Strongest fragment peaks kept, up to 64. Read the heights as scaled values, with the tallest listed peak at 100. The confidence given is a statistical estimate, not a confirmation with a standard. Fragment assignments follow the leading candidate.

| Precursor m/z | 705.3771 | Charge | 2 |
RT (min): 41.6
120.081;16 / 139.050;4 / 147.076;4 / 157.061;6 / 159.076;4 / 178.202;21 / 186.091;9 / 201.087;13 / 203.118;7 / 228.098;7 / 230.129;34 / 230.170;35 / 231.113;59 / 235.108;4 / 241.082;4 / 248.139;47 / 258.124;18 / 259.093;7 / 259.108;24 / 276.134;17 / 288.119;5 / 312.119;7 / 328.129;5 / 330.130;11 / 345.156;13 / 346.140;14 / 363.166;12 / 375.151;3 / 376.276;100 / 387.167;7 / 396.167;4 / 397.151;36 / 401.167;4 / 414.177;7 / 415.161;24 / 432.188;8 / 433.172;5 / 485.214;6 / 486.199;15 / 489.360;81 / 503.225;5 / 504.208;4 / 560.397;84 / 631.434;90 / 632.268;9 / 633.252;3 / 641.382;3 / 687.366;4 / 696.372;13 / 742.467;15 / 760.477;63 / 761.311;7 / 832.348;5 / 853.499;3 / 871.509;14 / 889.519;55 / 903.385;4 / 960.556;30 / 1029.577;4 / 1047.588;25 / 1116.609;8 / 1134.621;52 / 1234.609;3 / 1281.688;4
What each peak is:
120.081: immonium F
159.076: internal SA
201.087: internal AE
230.170: intact tag
235.108: internal FS
241.082: internal EE-H2O
248.139: a2
258.124: b2-H2O
259.093: internal EE
259.108: b2-NH3
276.134: b2
288.119: internal SAE
312.119: internal AEE-H2O
330.130: internal AEE
345.156: b3-H2O
346.140: b3-NH3
363.166: b3
375.151: internal SSAE
376.276: y1
401.167: internal AEEA
432.188: b4-H2O
433.172: b4-NH3
489.360: y2
503.225: b5-H2O
504.208: b5-NH3
560.397: y3
631.434: y4
632.268: b6-H2O
633.252: b6-NH3
696.372: precursor-H2O++
742.467: y5-H2O
760.477: y5
761.311: b7-H2O
832.348: b8-H2O
871.509: y6-H2O
889.519: y6
903.385: b9-H2O
960.556: y7
1029.577: y8-H2O
1047.588: y8
1116.609: y9-H2O
1134.621: y9
1281.688: y10
Assignment: QFSSAEEAALK(+229.16) [99%]
Modified residues: a TMT 6/10/11-plex tag on K11; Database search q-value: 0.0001; Organism: Mus musculus; Measured neutral mass: 1408.740 Da; Residues whose order the peaks leave open: none

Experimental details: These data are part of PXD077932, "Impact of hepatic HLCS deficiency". The sample was taken from Mus musculus. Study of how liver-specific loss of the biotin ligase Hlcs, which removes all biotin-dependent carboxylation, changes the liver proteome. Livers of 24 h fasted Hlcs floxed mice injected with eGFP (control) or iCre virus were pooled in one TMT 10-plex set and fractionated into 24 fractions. Experimental condition: run type: fraction series; material: liver; genotype: Hlcs floxed; time: 24 h fasted; tmt mix: eGFP-injected control and iCre-injected Hlcs liver knockout; fraction: 9. Cleaved with trypsin. MS instrument: Orbitrap Fusion Lumos | fragmentation: HCD.